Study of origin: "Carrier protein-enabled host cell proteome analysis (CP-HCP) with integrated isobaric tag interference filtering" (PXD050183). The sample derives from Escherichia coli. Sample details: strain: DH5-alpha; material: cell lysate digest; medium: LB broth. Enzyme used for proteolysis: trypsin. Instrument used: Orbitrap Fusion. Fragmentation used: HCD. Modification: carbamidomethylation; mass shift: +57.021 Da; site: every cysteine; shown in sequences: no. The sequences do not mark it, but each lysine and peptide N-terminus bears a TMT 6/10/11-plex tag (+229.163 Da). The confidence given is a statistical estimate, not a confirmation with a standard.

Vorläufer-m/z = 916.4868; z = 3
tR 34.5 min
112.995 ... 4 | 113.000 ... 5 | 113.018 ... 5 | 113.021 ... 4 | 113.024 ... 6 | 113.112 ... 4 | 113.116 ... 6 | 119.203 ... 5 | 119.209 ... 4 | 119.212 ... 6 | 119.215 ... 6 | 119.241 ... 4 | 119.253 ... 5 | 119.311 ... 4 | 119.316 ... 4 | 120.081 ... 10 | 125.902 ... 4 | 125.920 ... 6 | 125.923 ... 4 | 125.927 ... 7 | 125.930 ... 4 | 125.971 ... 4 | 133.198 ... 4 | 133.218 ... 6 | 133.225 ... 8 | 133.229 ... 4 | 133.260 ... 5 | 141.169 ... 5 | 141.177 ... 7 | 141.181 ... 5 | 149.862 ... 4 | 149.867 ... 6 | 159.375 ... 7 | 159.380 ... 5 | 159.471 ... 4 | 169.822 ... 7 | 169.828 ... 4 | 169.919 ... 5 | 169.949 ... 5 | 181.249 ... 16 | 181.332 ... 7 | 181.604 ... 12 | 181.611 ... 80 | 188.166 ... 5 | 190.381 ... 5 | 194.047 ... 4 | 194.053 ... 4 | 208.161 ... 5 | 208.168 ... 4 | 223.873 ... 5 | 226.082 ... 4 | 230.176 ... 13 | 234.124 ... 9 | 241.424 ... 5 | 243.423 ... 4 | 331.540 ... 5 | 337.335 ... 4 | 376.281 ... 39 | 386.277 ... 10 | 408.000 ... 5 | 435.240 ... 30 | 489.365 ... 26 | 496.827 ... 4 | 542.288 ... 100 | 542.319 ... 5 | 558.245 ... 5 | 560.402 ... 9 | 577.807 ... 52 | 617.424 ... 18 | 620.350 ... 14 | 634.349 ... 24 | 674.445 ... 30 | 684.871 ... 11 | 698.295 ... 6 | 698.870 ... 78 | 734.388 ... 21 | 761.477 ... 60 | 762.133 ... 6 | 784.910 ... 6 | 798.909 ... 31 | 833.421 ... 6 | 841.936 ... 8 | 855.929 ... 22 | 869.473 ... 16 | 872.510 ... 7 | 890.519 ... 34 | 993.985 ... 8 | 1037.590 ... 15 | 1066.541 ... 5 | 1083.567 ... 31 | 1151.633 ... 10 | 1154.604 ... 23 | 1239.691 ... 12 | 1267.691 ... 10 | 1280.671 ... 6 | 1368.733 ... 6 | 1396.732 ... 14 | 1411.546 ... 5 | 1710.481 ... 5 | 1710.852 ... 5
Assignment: RPPSSDVDAIEAENFESGGALK
Reliability: 99%
PTMs: only the fixed ones
Formula: C113[13C]8H193N29[15N]2O41
Calculated monoisotopic mass: 2746.4179 Da
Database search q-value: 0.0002
Protein's organism: Escherichia coli
Fragment ions: 542.288 -> b8(2+) | 698.870 -> b11(2+) | 761.477 -> y6 | 577.807 -> b9(2+) | 376.281 -> y1 | 890.519 -> y7 | 1083.567 -> b8 | 798.909 -> b13(2+) | 435.240 -> b6(2+) | 674.445 -> y5 | 489.365 -> y2 | 634.349 -> b10(2+) | 1154.604 -> b9 | 855.929 -> b14(2+) | 734.388 -> b12(2+) | 617.424 -> y4 | 869.473 -> b6 | 1037.590 -> y8 | 1396.732 -> b11 | 1239.691 -> a10 | 1267.691 -> b10 | 1151.633 -> y9 | 386.277 -> b1 | 120.081 -> imm(F) | 560.402 -> y3 | 993.985 -> b16(2+) | 872.510 -> y7-H2O | 1368.733 -> a11 | 1280.671 -> y10 | 1710.852 -> b14 | 1066.541 -> b8-NH3